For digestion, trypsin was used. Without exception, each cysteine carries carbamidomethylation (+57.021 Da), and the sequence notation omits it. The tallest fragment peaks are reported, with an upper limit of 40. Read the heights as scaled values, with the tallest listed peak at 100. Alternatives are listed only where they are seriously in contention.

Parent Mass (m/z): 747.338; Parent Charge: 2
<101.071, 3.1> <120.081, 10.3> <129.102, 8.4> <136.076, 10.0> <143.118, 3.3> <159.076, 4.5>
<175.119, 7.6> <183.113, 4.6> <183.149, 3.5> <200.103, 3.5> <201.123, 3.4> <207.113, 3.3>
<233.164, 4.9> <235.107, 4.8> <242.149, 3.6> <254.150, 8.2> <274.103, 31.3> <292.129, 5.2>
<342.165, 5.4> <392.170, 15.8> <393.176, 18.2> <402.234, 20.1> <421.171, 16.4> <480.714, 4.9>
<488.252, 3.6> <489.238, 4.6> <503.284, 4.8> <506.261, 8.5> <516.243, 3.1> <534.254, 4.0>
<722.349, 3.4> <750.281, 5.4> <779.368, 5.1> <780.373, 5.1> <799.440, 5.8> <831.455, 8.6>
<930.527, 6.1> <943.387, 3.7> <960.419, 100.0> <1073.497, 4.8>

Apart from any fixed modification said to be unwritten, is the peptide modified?
Yes, this peptide has deamidation on N3.

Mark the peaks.
y1 +R 175.119, y3 +GC 392.170, y6 +NED 750.281, y8 +PI 960.419, y8²⁺ 480.714, y9 +I 1073.497, b2 +TG 159.076, b3 +N(+0.98) 274.103, b4 +F 421.171, b5 +I 534.254, y8-NH3 943.387, b5-H2O 516.243, a4 393.176, a5 506.261, imm(F) 120.081

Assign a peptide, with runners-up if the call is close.
TGN(+0.98)FIPINEDGCR
Chance of being right: 0.99

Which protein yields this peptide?
Uroplakin-1a (Upk1a, Q9D132), residues 193 to 205.

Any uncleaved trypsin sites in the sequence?
It has none.

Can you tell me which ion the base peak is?
It is y8 at m/z 960.419: the last 8 residues (PINEDGCR), charge 1+.